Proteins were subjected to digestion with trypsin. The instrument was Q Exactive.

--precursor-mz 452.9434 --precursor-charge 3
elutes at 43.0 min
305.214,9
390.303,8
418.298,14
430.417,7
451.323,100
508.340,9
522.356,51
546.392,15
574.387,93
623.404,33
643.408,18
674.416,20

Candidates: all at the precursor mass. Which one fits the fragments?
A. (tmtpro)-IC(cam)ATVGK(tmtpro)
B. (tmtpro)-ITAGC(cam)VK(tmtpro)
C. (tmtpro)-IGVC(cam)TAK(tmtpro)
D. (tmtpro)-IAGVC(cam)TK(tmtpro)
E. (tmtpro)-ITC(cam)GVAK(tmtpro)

(C)

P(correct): 0.98
Peaks accounted for:
- 451.323: y1
- 522.356: y2
- 623.404: y3
- 418.298: b1
- 574.387: b3
- 390.303: a1
- 546.392: a3
- 305.214: cleaved tag